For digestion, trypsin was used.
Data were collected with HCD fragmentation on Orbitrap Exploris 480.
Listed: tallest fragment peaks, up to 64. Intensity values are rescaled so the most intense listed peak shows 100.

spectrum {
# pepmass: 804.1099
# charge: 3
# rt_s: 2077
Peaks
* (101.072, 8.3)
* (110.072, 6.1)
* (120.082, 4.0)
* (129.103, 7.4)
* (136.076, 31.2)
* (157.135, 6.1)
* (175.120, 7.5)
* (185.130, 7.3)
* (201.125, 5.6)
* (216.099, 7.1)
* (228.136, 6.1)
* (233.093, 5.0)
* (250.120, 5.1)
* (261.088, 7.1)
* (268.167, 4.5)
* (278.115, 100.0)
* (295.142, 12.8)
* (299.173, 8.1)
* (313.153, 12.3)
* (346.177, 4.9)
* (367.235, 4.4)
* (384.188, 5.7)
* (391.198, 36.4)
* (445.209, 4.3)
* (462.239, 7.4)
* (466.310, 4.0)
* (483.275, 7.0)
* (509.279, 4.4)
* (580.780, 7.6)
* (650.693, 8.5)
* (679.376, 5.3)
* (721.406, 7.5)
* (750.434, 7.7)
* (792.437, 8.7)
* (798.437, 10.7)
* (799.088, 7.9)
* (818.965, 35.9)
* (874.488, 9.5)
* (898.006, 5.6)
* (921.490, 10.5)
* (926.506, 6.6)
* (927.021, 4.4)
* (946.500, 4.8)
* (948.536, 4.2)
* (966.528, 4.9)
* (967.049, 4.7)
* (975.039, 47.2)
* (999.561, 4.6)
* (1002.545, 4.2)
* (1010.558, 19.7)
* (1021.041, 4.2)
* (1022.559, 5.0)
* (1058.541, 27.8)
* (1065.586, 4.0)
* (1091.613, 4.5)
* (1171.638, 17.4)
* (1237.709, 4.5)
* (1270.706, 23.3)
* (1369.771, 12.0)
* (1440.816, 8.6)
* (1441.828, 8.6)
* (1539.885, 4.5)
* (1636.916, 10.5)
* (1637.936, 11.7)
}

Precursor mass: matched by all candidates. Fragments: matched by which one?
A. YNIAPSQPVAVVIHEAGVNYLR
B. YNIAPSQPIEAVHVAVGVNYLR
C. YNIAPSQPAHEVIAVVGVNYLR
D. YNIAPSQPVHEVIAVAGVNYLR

Answer: A, YNIAPSQPVAVVIHEAGVNYLR.

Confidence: 0.99
Fragment annotation: y1 (175.120), y6 (721.406), y7 (792.437), y8 (921.490), y9 (1058.541), y10 (1171.638), y11 (1270.706), y12 (1369.771), y13 (1440.816), y14 (1539.885), y15 (1636.916), y15(2+) (818.965), y17(2+) (926.506), y18(2+) (975.039), y19(2+) (1010.558), b2 (278.115), b3 (391.198), b4 (462.239), y16-NH3(2+) (874.488), y18-NH3(2+) (966.528), b2-NH3 (261.088), b4-NH3 (445.209), a2 (250.120), p-NH3(3+) (798.437), internal IA-CO (157.135), internal IA (185.130), internal SQ (216.099), internal NI (228.136), internal PVA (268.167), internal PSQ-H2O (295.142), internal NIA (299.173), internal PSQ (313.153), internal PVAV (367.235), internal APSQ (384.188), imm. Q (101.072), imm. H (110.072), imm. Y (136.076), y13+i (1441.828)